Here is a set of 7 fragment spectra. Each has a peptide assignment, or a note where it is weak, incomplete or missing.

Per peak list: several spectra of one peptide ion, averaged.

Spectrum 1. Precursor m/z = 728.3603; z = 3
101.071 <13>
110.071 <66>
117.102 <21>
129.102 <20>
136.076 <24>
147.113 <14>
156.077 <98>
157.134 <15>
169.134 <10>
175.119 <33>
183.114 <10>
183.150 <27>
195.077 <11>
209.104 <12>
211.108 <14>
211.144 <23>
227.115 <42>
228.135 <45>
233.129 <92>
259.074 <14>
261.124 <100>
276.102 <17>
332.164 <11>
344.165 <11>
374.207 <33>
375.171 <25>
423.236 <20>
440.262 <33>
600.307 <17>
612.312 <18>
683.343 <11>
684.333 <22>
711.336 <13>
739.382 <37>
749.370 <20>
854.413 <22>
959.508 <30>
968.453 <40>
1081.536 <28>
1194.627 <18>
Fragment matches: 156.077 [y1]; 227.115 [y2]; 612.312 [y7]; 749.370 [y8]; 959.508 [y10]; 228.135 [b2]; 375.171 [b3]; 209.104 [y2-H2O]; 211.108 [b2-NH3]; 332.164 [int. M(+15.99)LA]; 101.071 [imm(Q)]; 110.071 [imm(H)]
Call: VQM(+15.99)LAQAAEEHPLHGGTGIAH
ID confidence: 90%
Could also be: none
Monoisotopic mass: 2182.0589 Da

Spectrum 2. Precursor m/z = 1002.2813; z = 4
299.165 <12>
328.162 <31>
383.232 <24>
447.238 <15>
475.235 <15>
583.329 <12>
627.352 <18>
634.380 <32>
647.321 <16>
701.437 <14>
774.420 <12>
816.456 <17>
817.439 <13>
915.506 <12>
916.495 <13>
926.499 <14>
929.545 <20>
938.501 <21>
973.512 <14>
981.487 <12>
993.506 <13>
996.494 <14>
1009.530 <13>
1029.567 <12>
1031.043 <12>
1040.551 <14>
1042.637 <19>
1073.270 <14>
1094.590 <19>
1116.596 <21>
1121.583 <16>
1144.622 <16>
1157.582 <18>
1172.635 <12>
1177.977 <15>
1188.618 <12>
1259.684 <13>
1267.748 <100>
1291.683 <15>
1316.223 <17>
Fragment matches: 701.437 [y6]; 816.456 [y7]; 929.545 [y8]; 1042.637 [y9]; 1267.748 [y11]; 634.380 [y11++]; 1144.622 [y20++]; 1259.684 [y22++]; 1316.223 [y23++]; 915.506 [y24+++]; 1177.977 [y31+++]; 328.162 [b3]; 475.235 [b4]; 447.238 [a4]
Call: VNNFWETSGLNILETLARLDHESVPQLIDNLLSVR
ID confidence: 90%
Could also be: none
Monoisotopic mass: 4005.0960 Da

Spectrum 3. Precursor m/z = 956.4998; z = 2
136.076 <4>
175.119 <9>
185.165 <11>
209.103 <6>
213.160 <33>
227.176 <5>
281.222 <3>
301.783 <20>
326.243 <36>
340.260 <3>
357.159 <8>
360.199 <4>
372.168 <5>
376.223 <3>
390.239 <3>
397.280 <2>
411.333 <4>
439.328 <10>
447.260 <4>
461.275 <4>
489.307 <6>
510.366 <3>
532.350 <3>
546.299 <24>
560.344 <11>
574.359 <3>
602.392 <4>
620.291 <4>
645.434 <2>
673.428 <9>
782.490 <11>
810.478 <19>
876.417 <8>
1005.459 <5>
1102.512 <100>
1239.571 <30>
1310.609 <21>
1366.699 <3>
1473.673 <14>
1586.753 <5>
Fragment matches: 175.119 [y1]; 360.199 [y3]; 546.299 [y5]; 876.417 [y8]; 1005.459 [y9]; 1102.512 [y10]; 1239.571 [y11]; 620.291 [y11++]; 1310.609 [y12]; 1473.673 [y13]; 1586.753 [y14]; 213.160 [b2]; 326.243 [b3]; 439.328 [b4]; 602.392 [b5]; 673.428 [b6]; 1366.699 [b12]; 185.165 [a2]; 411.333 [a4]; 645.434 [a6]; 209.103 [int. AH]; 227.176 [int. LL]; 340.260 [int. LLL]; 372.168 [int. YAH]; 390.239 [int. LLY]; 461.275 [int. LLYA]; 136.076 [imm(Y)]
Call: VLLLYAHPESQDSVANR
ID confidence: 99%
Could also be: none
Monoisotopic mass: 1910.9850 Da

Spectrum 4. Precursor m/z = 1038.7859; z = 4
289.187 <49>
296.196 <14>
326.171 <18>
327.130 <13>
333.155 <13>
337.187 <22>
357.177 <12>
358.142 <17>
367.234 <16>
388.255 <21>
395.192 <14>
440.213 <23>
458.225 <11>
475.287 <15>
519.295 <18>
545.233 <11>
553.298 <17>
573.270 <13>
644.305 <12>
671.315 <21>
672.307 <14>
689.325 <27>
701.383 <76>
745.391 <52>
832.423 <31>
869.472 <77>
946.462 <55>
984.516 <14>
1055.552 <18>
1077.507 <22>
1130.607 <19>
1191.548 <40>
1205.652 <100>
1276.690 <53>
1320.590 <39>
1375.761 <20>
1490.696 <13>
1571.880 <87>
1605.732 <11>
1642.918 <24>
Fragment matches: 289.187 [y3]; 388.255 [y4]; 519.295 [y5]; 745.391 [y7]; 832.423 [y8]; 946.462 [y9]; 1077.507 [y10]; 1191.548 [y11]; 1320.590 [y12]; 1490.696 [y14]; 1605.732 [y15]; 326.171 [int. N(+0.98)PI]; 357.177 [int. LEN]; 358.142 [int. PEM]; 440.213 [int. N(+0.98)PIN]
Call: VAGVHNVLAKAYGSTN(+0.98)PINVVRATIDGLENMNSPEMVAAK
ID confidence: 35%
Could also be: VAGVHNVLAKAYGSTNPIN(+0.98)VVRATIDGLENMNSPEMVAAK 25%; VAGVHN(+0.98)VLAKAYGSTNPINVVRATIDGLENMNSPEMVAAK 25%
The peaks do not settle the modification site.

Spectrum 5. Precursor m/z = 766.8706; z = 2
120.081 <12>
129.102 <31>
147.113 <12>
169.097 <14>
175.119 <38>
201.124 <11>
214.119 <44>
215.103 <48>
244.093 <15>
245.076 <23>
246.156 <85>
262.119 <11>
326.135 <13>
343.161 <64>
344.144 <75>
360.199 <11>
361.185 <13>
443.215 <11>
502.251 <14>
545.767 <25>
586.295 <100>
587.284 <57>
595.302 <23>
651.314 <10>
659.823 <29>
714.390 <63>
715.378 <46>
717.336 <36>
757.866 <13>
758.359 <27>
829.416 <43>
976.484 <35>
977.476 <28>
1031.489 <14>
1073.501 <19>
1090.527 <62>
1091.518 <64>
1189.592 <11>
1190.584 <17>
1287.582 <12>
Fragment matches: 175.119 [y1]; 246.156 [y2]; 360.199 [y3]; 586.295 [y5]; 714.390 [y6]; 829.416 [y7]; 976.484 [y8]; 1090.527 [y9]; 545.767 [y9++]; 1189.592 [y10]; 595.302 [y10++]; 659.823 [y11++]; 717.336 [y12++]; 215.103 [b2]; 344.144 [b3]; 443.215 [b4]; 1287.582 [b11]; 1073.501 [y9-NH3]; 651.314 [y11-NH3++]; 326.135 [b3-H2O]; 757.866 [precursor-H2O++]; 758.359 [precursor-NH3++]; 214.119 [int. VN]; 244.093 [int. EN]; 245.076 [int. N(+0.98)E]; 262.119 [int. NF]; 343.161 [int. EVN]; 361.185 [int. VNF]; 120.081 [imm(F)]; 977.476 [y8 isotope]; 1091.518 [y9 isotope]
Call: VN(+0.98)EVNFDKPENAR
ID confidence: 99%
Could also be: none
Monoisotopic mass: 1531.7267 Da

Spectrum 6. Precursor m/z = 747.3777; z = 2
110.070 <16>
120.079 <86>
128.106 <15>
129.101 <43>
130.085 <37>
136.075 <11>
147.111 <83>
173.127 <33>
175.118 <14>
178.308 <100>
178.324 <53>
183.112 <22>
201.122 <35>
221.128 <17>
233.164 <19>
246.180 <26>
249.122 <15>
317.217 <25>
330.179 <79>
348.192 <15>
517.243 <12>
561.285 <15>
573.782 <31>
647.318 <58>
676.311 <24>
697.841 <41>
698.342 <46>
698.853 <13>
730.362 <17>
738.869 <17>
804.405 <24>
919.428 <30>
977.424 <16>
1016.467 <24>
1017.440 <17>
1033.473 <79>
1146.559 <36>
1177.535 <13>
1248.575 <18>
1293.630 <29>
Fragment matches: 147.111 [y1]; 246.180 [y2]; 317.217 [y3]; 561.285 [y5]; 676.311 [y6]; 804.405 [y7]; 919.428 [y8]; 1033.473 [y9]; 517.243 [y9++]; 1146.559 [y10]; 573.782 [y10++]; 1293.630 [y11]; 647.318 [y11++]; 697.841 [y12++]; 201.122 [b2]; 348.192 [b3]; 1177.535 [b10]; 1248.575 [b11]; 129.101 [y1-H2O]; 130.085 [y1-NH3]; 183.112 [b2-H2O]; 330.179 [b3-H2O]; 173.127 [a2]; 738.869 [precursor-NH3++]; 221.128 [int. TF-CO]; 249.122 [int. TF]; 120.079 [imm(F)]; 698.342 [y12++ isotope]; 698.853 [y12++ 2nd isotope]
Call: VTFLNDKDEDAVK
ID confidence: 99%
Could also be: none
Monoisotopic mass: 1492.7409 Da

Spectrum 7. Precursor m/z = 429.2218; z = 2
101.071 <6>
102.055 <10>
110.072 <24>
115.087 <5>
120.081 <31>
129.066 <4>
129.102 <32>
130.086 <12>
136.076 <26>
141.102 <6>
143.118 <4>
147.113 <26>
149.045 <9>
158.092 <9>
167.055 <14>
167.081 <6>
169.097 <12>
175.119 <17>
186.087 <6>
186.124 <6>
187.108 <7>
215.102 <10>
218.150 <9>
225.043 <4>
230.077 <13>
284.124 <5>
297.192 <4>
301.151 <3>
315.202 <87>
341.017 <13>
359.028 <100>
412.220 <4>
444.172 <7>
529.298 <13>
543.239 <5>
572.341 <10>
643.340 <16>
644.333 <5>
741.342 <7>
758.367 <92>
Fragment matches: 147.113 [y1]; 218.150 [y2]; 315.202 [y3]; 529.298 [y5]; 643.340 [y6]; 758.367 [y7]; 215.102 [b2]; 543.239 [b5]; 129.102 [y1-H2O]; 130.086 [y1-NH3]; 297.192 [y3-H2O]; 412.220 [y4-H2O]; 741.342 [y7-NH3]; 187.108 [a2]; 301.151 [a3]; 141.102 [int. PA-CO]; 169.097 [int. PA]; 230.077 [int. N(+0.98)N]; 284.124 [int. DPA]; 444.172 [int. N(+0.98)NVD]; 644.333 [y6 isotope]
Call: VN(+0.98)NVDPAK
ID confidence: 98%
Could also be: none
Monoisotopic mass: 856.4290 Da

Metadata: Origin (species): Escherichia coli. MS/MS fragmentation: HCD.